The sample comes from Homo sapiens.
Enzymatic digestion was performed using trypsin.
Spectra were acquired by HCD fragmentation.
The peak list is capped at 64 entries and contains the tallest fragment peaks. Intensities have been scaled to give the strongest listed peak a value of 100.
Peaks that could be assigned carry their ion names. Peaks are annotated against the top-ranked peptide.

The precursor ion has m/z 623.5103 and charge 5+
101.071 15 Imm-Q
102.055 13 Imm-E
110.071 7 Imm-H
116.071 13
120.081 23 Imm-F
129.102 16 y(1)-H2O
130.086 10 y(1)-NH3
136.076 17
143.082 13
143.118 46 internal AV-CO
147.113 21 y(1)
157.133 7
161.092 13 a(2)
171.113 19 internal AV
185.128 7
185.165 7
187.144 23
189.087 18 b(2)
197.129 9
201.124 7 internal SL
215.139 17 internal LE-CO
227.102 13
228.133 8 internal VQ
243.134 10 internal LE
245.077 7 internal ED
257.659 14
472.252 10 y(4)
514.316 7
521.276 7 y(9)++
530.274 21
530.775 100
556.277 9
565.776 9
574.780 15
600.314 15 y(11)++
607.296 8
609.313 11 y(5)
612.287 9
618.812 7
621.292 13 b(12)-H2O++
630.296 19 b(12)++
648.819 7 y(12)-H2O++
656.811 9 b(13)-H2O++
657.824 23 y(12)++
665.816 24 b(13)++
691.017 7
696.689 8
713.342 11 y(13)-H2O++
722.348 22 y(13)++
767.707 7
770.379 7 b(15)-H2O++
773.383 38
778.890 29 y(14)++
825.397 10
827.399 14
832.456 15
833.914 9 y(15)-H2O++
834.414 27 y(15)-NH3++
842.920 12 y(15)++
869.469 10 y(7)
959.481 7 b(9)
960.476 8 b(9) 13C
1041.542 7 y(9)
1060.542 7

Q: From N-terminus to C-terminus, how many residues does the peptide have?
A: It contains 29 residues.

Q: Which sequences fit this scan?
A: STGDSLRLEDGQAVQLEDGTTAFIHHTSK (99%)

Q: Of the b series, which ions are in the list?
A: b2, b9, b12 and b13.

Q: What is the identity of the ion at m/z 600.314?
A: mz=600.314; ion=y(11)++; description=the last 11 residues (GTTAFIHHTSK), charge 2+

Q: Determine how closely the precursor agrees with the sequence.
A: Calc. m/z 623.5085, error +2.9 ppm.

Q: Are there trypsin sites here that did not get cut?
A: The enzyme failed to cut after R7, giving a count of 1.